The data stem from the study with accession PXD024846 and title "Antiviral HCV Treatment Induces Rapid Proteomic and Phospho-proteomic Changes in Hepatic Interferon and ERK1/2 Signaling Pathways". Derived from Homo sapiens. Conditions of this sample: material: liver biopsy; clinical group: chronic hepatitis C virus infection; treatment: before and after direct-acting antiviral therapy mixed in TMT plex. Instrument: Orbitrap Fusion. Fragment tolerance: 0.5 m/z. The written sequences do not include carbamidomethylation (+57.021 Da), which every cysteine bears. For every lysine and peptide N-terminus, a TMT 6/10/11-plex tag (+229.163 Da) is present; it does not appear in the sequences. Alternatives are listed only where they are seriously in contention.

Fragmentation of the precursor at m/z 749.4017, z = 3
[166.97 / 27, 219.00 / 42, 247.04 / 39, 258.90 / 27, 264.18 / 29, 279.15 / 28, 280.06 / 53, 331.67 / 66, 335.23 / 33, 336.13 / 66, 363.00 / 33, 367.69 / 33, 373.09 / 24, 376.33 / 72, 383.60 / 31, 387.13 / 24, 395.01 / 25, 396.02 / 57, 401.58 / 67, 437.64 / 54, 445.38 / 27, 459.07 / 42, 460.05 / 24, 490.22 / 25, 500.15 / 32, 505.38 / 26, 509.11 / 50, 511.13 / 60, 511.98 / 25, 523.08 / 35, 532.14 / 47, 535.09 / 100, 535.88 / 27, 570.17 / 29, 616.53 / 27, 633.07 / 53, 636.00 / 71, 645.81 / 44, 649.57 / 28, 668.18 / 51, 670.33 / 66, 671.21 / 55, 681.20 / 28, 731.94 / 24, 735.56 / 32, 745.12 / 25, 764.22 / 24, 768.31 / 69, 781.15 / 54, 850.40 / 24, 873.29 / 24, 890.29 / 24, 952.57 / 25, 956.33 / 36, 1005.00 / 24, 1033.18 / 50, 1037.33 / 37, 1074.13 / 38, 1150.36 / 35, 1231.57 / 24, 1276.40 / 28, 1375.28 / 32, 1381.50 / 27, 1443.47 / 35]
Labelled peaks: 376.33 -> y1, 523.08 -> y2, 279.15 -> b3^2, 670.33 -> b4, 873.29 -> y6-H3PO4
Potential peptides:
- ETPLPPSNLPAS[+79.9663]PLM[+15.9949]K (prob. 90%)
- ETPLPPS[+79.9663]NLPASPLM[+15.9949]K (prob. 10%)
Elemental formula: C92[13C]8H167N20[15N]2O31PS; Precursor error: -0.1 ppm; Protein: E3 ubiquitin-protein ligase TRIM13 (TRIM13, O60858); Taxon: Homo sapiens; Precursor neutral mass: 2245.183 Da; Residues whose order the peaks leave open: E1-P3, P5-L14